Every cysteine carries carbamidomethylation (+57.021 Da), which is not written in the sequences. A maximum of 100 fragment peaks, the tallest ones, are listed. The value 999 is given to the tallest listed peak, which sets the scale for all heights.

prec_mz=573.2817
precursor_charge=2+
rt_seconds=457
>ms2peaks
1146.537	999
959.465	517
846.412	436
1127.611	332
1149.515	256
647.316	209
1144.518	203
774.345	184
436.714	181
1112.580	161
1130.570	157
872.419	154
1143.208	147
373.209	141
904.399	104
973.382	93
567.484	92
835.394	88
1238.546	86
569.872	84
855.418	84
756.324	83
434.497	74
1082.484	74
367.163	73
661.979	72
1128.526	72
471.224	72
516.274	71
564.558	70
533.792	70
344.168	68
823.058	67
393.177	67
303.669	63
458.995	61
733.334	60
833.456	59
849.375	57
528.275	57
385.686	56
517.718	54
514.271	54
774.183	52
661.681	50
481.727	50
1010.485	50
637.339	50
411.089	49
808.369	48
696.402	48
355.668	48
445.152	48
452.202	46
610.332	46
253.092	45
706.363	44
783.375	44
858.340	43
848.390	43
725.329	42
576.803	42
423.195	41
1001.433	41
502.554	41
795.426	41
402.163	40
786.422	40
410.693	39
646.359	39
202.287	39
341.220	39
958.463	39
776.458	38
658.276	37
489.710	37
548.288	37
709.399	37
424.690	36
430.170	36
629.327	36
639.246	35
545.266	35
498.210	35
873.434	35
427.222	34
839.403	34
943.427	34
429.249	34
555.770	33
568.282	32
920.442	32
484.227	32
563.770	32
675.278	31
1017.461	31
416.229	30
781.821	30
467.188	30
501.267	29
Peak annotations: 647.316: y6 | 872.419: y8 | 436.714: y8^2 | 959.465: y9 | 471.224: y9-18^2 | 839.403: b9-17
Match: SVSPQGNSVDR (high)
PTMs: none; Chemical formula: C45H76N16O19; Calculated monoisotopic mass: 1144.5473 Da; Mass error: +1.4 ppm; Intensity explained: 14%; Backbone bonds with an ion: 3 of 10; Organism: Homo sapiens; Order not shown by the fragments: S1-V2, P4-Q5, G6-R11
Likely co-fragmented peptide: HYEGSTVPEK [z=2] - 373.209: y3 | 430.170: b3 | 675.278: b6 | 774.345: b7

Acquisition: The origin of the sample is Homo sapiens. Digest: trypsin. Run on maXis.